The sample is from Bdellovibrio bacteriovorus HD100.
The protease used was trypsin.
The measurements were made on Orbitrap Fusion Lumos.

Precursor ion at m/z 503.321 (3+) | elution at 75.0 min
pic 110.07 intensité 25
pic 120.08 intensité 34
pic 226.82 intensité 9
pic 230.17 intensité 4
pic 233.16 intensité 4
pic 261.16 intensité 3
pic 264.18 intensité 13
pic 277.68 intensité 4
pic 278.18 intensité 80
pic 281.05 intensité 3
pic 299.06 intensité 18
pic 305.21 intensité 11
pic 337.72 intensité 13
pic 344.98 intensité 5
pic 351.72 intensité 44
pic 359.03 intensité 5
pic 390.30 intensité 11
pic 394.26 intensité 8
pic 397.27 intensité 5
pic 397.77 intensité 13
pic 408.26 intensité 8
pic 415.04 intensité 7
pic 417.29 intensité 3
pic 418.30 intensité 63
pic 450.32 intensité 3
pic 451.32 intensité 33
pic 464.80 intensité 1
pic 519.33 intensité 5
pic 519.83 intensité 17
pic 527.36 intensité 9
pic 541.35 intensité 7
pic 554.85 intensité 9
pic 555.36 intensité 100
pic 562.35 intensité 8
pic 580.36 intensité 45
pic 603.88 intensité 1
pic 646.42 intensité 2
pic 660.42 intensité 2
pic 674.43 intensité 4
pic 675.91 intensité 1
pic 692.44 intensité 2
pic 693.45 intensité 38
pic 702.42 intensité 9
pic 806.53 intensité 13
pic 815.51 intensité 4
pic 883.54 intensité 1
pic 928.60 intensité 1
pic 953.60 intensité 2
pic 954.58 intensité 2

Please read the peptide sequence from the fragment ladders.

The neutral mass calculated from the precursor m/z 503.321 and charge 3+ is 1506.941 Da.

y ions read from the C-terminal end; the starting point is water plus a proton (19.018):
y1 451.32: +432.30 = K(+304.21)
y2 580.36: +129.04 = E
y3 693.45: +113.09 = L/I
y4 806.53: +113.08 = L/I
y5 953.60: +147.07 = F
Remainder from the last y ion to MH+: 554.35 = tentatively H + L/I, after taking off the terminal +304.21, order unknown

b ladder, read from the N-terminal end, beginning with a proton (1.007):
b1 418.30: +417.29 = L/I with the terminal +304.21
b2 555.36: +137.06 = H
b3 702.42: +147.06 = F
b4 815.51: +113.09 = L/I
b5 928.60: +113.09 = L/I
The last b ion falls 561.34 short of MH+ minus water, which corresponds to tentatively E + K(+304.21), order unknown

The sequence assigned to this spectrum is [+304.2071]-IHFLLEK[+304.2071], and its computed mass is 1506.942 Da. These steps cannot tell L from I.

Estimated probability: 99%
Assignments: 555.36: b2, 278.18: b2++, 418.30: b1, 580.36: y2, 351.72: b3++, 693.45: y3, 120.08: imm F, 451.32: y1, 110.07: imm H, 806.53: y4, 390.30: a1, 305.21: tag ion, 702.42: b3, 527.36: a2, 408.26: b4++, 562.35: y2-H2O, 674.43: a3, 233.16: internal-FL-CO, 815.51: b4, 261.16: internal-FL, 953.60: y5, 464.80: b5++, 928.60: b5